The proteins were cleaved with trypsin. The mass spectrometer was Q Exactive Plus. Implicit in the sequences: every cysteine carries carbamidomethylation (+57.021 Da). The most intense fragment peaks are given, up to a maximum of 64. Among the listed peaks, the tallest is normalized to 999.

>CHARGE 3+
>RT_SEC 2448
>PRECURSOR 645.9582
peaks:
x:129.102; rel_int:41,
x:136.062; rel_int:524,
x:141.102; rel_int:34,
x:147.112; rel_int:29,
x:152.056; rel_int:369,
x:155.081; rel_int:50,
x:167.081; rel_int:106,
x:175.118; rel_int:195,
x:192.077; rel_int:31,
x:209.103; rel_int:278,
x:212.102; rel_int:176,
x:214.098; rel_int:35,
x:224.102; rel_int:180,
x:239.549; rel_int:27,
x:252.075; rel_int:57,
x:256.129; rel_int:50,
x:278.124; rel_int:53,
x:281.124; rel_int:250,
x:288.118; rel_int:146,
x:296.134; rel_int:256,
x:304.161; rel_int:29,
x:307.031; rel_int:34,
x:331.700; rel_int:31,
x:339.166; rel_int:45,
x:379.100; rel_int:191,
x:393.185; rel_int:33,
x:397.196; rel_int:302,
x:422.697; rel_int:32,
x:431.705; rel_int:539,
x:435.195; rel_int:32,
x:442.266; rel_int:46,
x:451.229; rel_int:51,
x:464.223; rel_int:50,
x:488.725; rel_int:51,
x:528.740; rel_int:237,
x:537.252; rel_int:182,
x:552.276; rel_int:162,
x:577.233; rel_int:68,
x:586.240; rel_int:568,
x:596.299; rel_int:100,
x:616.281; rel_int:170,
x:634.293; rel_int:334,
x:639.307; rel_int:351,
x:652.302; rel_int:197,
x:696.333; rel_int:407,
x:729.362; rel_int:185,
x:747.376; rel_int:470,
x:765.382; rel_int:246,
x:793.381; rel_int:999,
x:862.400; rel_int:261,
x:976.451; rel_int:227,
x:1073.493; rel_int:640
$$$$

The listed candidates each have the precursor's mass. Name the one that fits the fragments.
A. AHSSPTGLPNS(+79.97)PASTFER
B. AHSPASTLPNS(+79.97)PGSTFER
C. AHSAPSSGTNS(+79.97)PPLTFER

Which one? B, AHSPASTLPNS(+79.97)PGSTFER. Tally of matched b and y ions: 7 for A, 15 for B and 7 for C.

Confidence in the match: 99%
Identified fragments:
mz,ion
155.081,int. PG
175.118,y1
209.103,b2
212.102,int. PN
256.129,int. SPA
278.124,b3-H2O
296.134,b3
304.161,y2
379.100,int. PNS(+79.97)
393.185,b4
397.196,y7²⁺
431.705,y8-H3PO4²⁺
451.229,y3
464.223,b5
488.725,y9-H3PO4²⁺
537.252,y10-H3PO4²⁺
552.276,y4
577.233,y10-H2O²⁺
586.240,y10²⁺
634.293,b7-H2O
639.307,y5
652.302,b7
696.333,y6
747.376,b8-H2O
765.382,b8
793.381,y7
862.400,y8-H3PO4
976.451,y9-H3PO4
1073.493,y10-H3PO4